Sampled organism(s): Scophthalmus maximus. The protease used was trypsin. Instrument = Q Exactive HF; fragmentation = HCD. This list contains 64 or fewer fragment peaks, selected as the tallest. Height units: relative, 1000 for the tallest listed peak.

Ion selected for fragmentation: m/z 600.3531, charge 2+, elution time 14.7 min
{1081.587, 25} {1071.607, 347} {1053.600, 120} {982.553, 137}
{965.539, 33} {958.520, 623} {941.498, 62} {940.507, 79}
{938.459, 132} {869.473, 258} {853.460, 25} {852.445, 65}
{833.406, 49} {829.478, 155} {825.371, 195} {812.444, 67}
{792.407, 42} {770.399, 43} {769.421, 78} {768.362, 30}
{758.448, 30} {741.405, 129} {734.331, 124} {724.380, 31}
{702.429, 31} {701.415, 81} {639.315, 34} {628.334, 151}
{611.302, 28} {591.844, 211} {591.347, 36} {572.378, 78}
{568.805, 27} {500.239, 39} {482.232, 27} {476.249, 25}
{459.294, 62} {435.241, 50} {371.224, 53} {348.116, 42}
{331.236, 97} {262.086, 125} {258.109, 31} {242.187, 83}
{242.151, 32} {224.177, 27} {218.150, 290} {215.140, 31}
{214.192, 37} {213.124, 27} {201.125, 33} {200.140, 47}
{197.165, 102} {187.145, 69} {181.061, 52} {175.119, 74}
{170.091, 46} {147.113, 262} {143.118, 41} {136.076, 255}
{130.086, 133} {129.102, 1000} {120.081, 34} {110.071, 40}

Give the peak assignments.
{"y1-H2O": 129.102, "y1-NH3": 130.086, "y1": 147.113, "y2-H2O": 200.140, "y2-NH3": 201.125, "a2": 214.192, "y2": 218.150, "b2-H2O": 224.177, "int LQ": 242.151, "b2": 242.187, "int EQ": 258.109, "y3": 331.236, "b3": 371.224, "b7++": 435.241, "y4": 459.294, "int IEQE": 500.239, "y5": 572.378, "precursor-H2O++": 591.347, "precursor-NH3++": 591.844, "b5-NH3": 611.302, "b5": 628.334, "y6": 701.415, "b6-NH3": 724.380, "b6": 741.405, "y7-NH3": 812.444, "y7": 829.478, "b7-NH3": 852.445, "b7": 869.473, "y8-H2O": 940.507, "y8-NH3": 941.498, "y8": 958.520, "b8-NH3": 965.539, "b8": 982.553, "b9": 1053.600, "y9": 1071.607}

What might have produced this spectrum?
1) KIEQELQIAK - 99%

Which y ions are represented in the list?
y1, y2, y3, y4, y5, y6, y7, y8 and y9.

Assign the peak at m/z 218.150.
The peak at m/z 218.150 belongs to y2, i.e. the last 2 residues (AK), charge 1+.